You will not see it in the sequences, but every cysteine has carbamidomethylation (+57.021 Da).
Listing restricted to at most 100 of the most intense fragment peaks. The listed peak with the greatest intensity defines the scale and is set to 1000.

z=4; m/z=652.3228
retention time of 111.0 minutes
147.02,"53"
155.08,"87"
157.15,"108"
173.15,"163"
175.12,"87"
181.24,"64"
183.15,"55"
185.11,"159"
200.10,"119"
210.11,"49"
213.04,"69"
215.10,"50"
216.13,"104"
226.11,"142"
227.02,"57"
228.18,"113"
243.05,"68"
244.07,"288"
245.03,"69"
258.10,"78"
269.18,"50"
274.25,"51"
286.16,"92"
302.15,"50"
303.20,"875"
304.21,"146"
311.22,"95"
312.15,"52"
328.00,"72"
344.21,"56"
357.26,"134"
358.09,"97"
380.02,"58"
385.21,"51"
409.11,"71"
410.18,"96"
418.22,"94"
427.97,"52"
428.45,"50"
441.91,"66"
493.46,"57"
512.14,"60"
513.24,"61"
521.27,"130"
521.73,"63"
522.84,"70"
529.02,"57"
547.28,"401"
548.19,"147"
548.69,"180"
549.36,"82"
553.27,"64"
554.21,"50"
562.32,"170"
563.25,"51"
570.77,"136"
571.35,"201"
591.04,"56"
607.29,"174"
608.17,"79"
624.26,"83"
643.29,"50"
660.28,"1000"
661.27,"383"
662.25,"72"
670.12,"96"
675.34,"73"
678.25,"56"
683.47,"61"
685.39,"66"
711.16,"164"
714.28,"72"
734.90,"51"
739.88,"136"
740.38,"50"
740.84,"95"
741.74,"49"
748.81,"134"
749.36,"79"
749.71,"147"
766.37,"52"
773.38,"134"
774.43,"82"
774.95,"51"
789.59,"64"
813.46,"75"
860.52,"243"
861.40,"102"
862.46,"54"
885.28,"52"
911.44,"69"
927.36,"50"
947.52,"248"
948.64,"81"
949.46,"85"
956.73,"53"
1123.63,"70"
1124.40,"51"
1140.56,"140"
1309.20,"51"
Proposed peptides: {"QAQVKENENVINEYSSILEDQR": "99%"}
PTMs: none | Calculated mass: 2605.2620 Da | Error: +0.0 ppm | Intensity explained: 45% | Cleavages seen: 12 of 21 | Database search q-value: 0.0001 | Protein match: Fibrinogen beta chain (Fgb, Q8K0E8) | Residues: 149-170 | Organism: Mus musculus
Fragment ions:
175.12	y1+
303.20	y2+
418.22	y3+
547.28	y4+
660.28	y5+
773.38	y6+
860.52	y7+
947.52	y8+
200.10	b2+
521.27	b9++
1140.56	b10+
570.77	b10++
748.81	b13++
157.15	y1-H2O+
286.16	y2-NH3+
643.29	y5-NH3+
183.15	b2-NH3+
410.18	b4-NH3+
1123.63	b10-NH3+
739.88	b13-H2O++
548.19	y4+ 13C
661.27	y5+ 13C
774.43	y6+ 13C
861.40	y7+ 13C
948.64	y8+ 13C

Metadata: Sampled organism(s): Mus musculus. The peptides result from digestion with trypsin. Low-resolution MS/MS; allow 0.5 m/z on fragment masses.